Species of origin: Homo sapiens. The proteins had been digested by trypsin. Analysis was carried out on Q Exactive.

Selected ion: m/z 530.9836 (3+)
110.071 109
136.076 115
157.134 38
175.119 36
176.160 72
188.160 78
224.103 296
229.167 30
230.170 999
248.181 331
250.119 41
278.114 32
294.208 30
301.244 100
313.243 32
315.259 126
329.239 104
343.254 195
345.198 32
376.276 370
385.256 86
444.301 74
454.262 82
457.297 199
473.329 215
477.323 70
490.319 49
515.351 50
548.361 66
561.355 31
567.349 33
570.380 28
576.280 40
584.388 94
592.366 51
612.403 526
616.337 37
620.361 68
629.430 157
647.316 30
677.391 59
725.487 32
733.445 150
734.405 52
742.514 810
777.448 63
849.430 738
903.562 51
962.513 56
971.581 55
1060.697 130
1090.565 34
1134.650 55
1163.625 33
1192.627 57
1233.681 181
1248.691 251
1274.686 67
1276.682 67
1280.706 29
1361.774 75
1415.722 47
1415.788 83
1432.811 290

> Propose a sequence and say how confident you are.
[+229.1629]-INYGGDIPRK[+229.1629]
Assignment confidence: very strong

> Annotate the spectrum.
136.076: imm. Y; 230.170: cleaved tag; 250.119: internal NY-CO; 278.114: internal NY; 315.259: a1; 343.254: b1; 376.276: y1; 457.297: b2; 515.351: y2-NH3; 592.366: a3; 612.403: y3-NH3; 616.337: y9-NH3++; 620.361: b3; 629.430: y3; 725.487: y4-NH3; 734.405: b5; 742.514: y4; 849.430: b6; 962.513: b7; 971.581: y7; 1134.650: y8; 1248.691: y9

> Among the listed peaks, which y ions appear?
y1, y3, y4, y7, y8 and y9.